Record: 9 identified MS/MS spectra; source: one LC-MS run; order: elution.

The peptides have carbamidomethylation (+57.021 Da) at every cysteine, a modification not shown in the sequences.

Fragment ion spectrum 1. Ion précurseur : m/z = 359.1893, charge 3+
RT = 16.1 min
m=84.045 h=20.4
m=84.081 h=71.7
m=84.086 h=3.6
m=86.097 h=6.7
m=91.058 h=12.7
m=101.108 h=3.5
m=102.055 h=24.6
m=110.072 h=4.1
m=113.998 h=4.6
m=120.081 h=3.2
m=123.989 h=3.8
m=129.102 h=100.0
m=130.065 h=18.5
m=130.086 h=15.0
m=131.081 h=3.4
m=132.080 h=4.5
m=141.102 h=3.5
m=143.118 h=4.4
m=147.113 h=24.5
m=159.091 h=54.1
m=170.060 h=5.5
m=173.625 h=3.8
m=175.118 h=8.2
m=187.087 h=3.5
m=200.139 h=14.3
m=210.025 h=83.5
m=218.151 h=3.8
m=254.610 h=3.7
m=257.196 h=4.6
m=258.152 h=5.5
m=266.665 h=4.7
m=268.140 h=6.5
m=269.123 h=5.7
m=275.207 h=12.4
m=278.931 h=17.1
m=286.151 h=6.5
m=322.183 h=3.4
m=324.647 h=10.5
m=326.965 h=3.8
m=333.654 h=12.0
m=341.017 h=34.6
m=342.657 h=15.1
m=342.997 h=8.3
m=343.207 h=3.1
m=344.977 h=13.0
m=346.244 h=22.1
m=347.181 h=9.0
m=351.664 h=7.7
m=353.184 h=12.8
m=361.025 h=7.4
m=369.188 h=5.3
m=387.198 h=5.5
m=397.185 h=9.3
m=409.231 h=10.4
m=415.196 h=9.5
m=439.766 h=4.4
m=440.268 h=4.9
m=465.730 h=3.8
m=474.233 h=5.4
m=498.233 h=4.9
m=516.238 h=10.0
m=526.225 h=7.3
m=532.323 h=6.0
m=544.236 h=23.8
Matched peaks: 147.11 y(1); 275.21 y(2); 346.24 y(3); 173.63 y(3)(2+); 532.32 y(4); 266.67 y(4)(2+); 286.15 b(2); 415.20 b(3); 544.24 b(4); 129.10 y(1)-18; 130.09 y(1)-17; 257.20 y(2)-18; 322.18 y(5)-18(2+); 268.14 b(2)-18; 269.12 b(2)-17; 397.19 b(3)-18; 526.23 b(4)-18; 102.06 a(1); 258.15 a(2); 387.20 a(3); 516.24 a(4); 353.18 p-18(3+); 84.05 imm. E-18; 84.08 imm. K-17; 101.11 imm. K; 159.09 imm. W
Rank 1: EREEWAKK 99%

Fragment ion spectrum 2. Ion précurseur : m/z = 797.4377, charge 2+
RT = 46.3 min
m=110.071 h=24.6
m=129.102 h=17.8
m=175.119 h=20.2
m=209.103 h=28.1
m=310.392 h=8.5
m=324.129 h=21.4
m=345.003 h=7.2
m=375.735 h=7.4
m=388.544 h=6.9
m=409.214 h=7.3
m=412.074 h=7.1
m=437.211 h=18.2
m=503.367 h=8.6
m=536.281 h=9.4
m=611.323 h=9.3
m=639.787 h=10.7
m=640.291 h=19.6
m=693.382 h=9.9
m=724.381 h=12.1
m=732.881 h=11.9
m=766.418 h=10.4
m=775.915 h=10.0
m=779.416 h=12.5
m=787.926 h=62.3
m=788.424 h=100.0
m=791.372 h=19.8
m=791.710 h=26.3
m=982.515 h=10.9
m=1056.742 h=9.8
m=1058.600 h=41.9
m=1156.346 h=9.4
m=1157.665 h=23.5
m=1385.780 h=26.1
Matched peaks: 175.12 y(1); 1058.60 y(9); 1157.67 y(10); 1385.78 y(12); 693.38 y(12)(2+); 209.10 b(2); 324.13 b(3); 437.21 b(4); 536.28 b(5); 788.42 p-18(2+); 110.07 imm. H
Rank 1: HADIVTTTTHKTLR 90%

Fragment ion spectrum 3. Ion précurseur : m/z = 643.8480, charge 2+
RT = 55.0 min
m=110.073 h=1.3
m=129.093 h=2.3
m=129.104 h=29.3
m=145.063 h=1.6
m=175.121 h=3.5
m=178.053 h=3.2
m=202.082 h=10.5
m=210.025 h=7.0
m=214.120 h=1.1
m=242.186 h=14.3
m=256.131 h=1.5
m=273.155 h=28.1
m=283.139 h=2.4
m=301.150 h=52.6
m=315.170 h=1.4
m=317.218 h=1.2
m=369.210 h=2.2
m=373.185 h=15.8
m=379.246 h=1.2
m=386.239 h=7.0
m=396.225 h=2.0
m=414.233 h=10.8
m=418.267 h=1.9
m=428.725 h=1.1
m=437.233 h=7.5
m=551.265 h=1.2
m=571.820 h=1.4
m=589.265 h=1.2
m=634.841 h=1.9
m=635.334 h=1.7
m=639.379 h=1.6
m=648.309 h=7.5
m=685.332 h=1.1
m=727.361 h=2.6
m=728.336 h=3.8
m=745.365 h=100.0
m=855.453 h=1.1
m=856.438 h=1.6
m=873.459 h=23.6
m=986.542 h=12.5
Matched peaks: 175.12 y(1); 551.27 y(5); 648.31 y(6); 745.37 y(7); 373.19 y(7)(2+); 873.46 y(8); 437.23 y(8)(2+); 986.54 y(9); 571.82 y(11)(2+); 145.06 b(2); 202.08 b(3); 301.15 b(4); 414.23 b(5); 639.38 b(7); 728.34 y(7)-17; 855.45 y(8)-18; 856.44 y(8)-17; 283.14 b(4)-18; 396.23 b(5)-18; 273.16 a(4); 386.24 a(5); 634.84 p-18(2+); 635.33 p-17(2+); 214.12 internal GGV; 242.19 internal IK
Rank 1: SGGVIKPPAMSSR 99%

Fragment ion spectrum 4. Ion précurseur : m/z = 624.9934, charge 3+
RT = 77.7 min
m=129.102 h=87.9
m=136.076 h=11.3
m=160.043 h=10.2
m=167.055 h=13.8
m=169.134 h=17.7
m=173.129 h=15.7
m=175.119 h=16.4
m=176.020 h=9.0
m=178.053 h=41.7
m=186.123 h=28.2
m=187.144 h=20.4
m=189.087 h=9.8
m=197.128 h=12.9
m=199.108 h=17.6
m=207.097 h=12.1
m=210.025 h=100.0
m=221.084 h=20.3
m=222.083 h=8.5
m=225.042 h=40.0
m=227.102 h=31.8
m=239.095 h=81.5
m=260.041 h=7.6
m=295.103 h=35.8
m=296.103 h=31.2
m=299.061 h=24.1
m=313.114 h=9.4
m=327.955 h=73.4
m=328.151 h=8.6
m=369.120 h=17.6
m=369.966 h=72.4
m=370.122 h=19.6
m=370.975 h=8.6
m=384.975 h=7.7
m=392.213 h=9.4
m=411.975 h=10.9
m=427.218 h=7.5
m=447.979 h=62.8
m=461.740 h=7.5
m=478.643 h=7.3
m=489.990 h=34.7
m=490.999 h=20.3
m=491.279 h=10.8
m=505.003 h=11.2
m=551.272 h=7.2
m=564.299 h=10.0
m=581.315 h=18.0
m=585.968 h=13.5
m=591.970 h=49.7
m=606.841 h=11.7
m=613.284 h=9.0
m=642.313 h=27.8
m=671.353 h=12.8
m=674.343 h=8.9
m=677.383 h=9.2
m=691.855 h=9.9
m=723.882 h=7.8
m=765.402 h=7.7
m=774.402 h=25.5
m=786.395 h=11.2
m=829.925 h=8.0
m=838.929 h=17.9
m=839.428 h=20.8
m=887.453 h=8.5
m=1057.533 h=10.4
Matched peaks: 207.10 y(2); 392.21 y(4); 491.28 y(5); 581.32 y(11)(2+); 674.34 y(13)(2+); 723.88 y(14)(2+); 774.40 y(15)(2+); 838.93 y(16)(2+); 887.45 y(17)(2+); 591.97 y(17)(3+); 197.13 b(2); 427.22 b(4); 691.86 b(13)(2+); 189.09 y(2)-18; 765.40 y(15)-18(2+); 829.93 y(16)-18(2+); 461.74 b(9)-17(2+); 169.13 a(2); 839.43 y(16)(2+) M+1
Rank 1: VPETVADARQSIDVGKTS 90%

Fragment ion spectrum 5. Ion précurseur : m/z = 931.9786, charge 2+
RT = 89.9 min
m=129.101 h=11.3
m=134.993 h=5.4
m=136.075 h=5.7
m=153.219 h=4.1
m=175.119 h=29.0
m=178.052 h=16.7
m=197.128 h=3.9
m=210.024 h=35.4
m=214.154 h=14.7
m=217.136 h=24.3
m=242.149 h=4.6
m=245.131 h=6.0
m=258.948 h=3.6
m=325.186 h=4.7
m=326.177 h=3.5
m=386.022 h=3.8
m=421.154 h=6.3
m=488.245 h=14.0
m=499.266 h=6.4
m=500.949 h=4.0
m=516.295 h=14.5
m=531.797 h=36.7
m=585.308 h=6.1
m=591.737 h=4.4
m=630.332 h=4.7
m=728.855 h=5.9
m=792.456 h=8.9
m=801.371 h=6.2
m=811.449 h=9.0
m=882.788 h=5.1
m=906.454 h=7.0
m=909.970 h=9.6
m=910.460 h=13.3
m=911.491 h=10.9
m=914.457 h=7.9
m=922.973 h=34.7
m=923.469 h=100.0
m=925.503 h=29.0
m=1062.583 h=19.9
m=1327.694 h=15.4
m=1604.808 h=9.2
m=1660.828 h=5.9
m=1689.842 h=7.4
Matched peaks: 175.12 y(1); 516.30 y(4); 630.33 y(5); 1062.58 y(8); 531.80 y(8)(2+); 242.15 b(2); 801.37 b(7); 499.27 y(4)-17; 325.19 b(3)-18; 214.15 a(2); 922.97 p-18(2+); 923.47 p-17(2+); 217.14 internal ML-28; 245.13 internal ML; 136.08 imm. Y
Rank 1: QITQNTDYRLNPMLR 90%

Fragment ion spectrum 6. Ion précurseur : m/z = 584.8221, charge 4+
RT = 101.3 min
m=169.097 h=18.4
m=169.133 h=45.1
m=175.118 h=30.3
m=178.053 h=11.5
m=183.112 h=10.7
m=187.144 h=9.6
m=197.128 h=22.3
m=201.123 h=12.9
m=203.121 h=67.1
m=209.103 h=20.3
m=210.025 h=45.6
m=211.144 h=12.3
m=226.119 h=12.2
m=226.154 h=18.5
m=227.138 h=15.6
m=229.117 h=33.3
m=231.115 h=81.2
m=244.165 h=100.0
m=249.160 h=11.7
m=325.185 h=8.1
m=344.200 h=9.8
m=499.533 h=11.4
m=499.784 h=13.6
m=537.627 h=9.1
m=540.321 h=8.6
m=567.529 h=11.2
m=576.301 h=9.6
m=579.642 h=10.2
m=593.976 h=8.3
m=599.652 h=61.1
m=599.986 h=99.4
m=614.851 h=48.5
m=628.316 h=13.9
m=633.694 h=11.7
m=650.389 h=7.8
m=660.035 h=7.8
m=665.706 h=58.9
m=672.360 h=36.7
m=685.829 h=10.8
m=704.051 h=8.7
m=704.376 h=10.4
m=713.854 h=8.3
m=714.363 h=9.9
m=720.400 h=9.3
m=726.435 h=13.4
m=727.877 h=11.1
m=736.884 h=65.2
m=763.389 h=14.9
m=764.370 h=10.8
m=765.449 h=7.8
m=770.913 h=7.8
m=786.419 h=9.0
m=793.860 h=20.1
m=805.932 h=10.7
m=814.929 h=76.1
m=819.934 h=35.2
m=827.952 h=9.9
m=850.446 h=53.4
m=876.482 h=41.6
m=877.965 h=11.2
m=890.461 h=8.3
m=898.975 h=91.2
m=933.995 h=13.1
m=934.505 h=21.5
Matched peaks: 175.12 y(1); 614.85 y(11)(2+); 672.36 y(12)(2+); 736.88 y(13)(2+); 786.42 y(14)(2+); 814.93 y(15)(2+); 850.45 y(16)(2+); 898.98 y(17)(2+); 599.65 y(17)(3+); 231.12 b(2); 344.20 b(3); 540.32 b(5); 727.88 y(13)-18(2+); 890.46 y(17)-17(2+); 203.12 a(2); 169.10 internal PA; 169.13 internal PV-28; 183.11 internal TV-18; 197.13 internal PV; 201.12 internal TV; 211.14 internal IP; 226.12 internal PAG; 229.12 internal VE; 325.19 internal VPAG; 599.99 y(17)(3+) M+1
Rank 1: VMIPVPAGVEDGQTVRMPVGKR 90%

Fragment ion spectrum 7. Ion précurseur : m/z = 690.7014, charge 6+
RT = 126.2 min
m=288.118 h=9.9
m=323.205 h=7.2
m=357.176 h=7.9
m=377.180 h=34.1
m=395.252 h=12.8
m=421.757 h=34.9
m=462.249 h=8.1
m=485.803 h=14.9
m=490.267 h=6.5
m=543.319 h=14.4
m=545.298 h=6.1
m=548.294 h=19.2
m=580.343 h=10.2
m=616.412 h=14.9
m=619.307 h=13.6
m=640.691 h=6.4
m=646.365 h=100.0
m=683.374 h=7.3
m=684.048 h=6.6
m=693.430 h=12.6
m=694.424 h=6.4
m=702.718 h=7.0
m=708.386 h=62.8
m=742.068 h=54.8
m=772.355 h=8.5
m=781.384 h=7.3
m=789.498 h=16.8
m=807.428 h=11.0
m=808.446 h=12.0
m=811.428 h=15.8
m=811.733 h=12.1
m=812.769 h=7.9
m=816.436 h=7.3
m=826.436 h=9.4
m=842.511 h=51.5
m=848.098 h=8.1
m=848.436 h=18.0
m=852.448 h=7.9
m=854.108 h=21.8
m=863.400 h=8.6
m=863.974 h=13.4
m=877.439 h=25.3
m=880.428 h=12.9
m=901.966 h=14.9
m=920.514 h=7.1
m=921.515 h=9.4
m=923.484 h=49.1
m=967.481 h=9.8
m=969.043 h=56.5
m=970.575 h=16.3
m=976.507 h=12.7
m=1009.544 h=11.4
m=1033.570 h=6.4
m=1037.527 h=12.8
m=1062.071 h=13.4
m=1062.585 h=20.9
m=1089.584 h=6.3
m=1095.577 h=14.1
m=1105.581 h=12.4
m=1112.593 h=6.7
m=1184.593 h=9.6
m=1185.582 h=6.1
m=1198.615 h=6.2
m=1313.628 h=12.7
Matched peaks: 616.41 y(5); 842.51 y(7); 421.76 y(7)(2+); 485.80 y(8)(2+); 543.32 y(9)(2+); 807.43 y(13)(2+); 863.97 y(14)(2+); 920.51 y(15)(2+); 969.04 y(16)(2+); 646.37 y(16)(3+); 1033.57 y(17)(2+); 1062.07 y(18)(2+); 708.39 y(18)(3+); 1112.59 y(19)(2+); 742.07 y(19)(3+); 377.18 b(3); 490.27 b(4); 619.31 b(5); 880.43 b(7); 901.97 b(16)(2+); 1037.53 b(19)(2+); 863.40 b(7)-17; 1184.59 b(10)-18; 1185.58 b(10)-17; 1198.62 b(22)-17(2+); 288.12 internal TGE; 323.21 internal PPK; 357.18 internal NIE; 580.34 internal PPKTVG
Rank 1: VYNIEFNPPKTVGIDDLTGEPLIQREDDKPETVIKR 90%

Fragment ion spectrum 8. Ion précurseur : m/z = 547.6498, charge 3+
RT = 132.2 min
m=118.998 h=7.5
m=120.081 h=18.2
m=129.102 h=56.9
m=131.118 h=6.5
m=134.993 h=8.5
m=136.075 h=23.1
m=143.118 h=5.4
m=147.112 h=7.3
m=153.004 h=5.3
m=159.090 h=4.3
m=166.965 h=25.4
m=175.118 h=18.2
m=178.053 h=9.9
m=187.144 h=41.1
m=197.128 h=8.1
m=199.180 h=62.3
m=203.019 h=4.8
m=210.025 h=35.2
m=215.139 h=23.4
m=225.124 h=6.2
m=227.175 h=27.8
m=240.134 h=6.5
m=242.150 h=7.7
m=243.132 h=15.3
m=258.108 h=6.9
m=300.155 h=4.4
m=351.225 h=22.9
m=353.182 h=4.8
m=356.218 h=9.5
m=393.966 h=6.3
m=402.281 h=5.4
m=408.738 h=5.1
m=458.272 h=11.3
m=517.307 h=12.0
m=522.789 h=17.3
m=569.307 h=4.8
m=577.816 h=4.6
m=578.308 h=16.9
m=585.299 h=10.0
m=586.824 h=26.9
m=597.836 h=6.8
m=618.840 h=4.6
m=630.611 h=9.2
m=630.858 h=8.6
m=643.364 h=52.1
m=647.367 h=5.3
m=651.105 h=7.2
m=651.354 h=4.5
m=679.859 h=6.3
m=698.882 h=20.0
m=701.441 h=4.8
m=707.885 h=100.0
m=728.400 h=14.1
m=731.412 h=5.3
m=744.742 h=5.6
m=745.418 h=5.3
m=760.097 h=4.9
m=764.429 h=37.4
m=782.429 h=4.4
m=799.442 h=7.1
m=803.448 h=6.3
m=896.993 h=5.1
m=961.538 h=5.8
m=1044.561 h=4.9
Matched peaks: 175.12 y(1); 701.44 y(6); 351.23 y(6)(2+); 408.74 y(7)(2+); 458.27 y(8)(2+); 522.79 y(9)(2+); 586.82 y(10)(2+); 643.36 y(11)(2+); 707.89 y(12)(2+); 764.43 y(13)(2+); 227.18 b(2); 356.22 b(3); 799.44 y(7)-17; 577.82 y(10)-18(2+); 578.31 y(10)-17(2+); 698.88 y(12)-18(2+); 199.18 a(2); 215.14 internal LE-28; 225.12 internal LE-18; 242.15 internal LQ; 243.13 internal LE; 258.11 internal QE
Rank 1: LLELQEVDSLLRGR 99%

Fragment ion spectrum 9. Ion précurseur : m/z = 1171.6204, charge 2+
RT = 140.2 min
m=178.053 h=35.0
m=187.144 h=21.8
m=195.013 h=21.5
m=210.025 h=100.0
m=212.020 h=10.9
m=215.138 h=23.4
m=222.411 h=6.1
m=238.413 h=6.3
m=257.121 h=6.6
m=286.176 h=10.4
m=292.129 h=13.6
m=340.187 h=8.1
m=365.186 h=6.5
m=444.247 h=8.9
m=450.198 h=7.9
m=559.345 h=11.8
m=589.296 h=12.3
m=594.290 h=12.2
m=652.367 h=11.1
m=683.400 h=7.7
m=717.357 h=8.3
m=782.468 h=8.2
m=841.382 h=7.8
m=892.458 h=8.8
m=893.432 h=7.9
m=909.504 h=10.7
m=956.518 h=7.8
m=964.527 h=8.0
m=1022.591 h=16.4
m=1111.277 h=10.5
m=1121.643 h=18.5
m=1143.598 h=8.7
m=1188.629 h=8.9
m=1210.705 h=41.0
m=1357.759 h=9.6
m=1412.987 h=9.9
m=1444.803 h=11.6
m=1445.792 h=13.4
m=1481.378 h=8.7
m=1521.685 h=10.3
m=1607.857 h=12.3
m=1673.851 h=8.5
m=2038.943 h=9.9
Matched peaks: 559.35 y(5); 1210.71 y(12); 1357.76 y(13); 1444.80 y(14); 1607.86 y(15); 215.14 b(2); 286.18 b(3); 444.25 b(5); 589.30 b(6)-18; 717.36 b(7)-18; 187.14 a(2); 340.19 internal PEL; 450.20 internal TGYQ
Rank 1: TLATGYQYSFPELGAALKEIVA 90%

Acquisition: Species listed for the study: Homo sapiens and Mus musculus. Protease: trypsin. The peptides were measured on Q Exactive.